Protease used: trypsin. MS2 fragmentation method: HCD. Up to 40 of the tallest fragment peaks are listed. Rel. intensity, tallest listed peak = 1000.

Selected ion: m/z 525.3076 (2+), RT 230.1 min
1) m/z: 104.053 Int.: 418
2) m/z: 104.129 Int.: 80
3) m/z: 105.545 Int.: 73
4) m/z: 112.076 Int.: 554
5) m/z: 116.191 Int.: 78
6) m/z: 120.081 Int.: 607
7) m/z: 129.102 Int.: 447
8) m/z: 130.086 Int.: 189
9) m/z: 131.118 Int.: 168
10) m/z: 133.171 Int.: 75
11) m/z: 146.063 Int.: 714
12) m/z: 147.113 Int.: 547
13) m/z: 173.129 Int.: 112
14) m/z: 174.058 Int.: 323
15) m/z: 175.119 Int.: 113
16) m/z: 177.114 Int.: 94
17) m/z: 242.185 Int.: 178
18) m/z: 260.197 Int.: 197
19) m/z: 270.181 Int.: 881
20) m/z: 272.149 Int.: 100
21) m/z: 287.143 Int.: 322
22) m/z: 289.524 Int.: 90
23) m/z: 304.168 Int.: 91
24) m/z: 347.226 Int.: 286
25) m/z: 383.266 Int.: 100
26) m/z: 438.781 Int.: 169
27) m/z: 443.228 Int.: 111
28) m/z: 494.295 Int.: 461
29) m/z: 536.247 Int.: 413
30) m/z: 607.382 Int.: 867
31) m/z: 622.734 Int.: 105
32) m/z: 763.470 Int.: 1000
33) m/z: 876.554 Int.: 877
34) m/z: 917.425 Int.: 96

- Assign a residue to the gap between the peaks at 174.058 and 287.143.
  The gap comes to 113.085. The residue that fits is leucine or isoleucine (L/I), residue mass 113.084.

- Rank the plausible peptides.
  (ac)-MLRLFSLK
Confidence: 0.90

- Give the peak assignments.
  104.053 imm M, 120.081 imm F, 129.102 y1-H2O, 130.086 y1-NH3, 146.063 a1, 147.113 y1, 174.058 b1, 242.185 y2-H2O, 260.197 y2, 287.143 b2, 347.226 y3, 438.781 y7²⁺, 494.295 y4, 607.382 y5, 763.470 y6, 876.554 y7

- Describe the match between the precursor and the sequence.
  The calculated m/z equals 525.3124; accordingly, the error equals -9.2 ppm.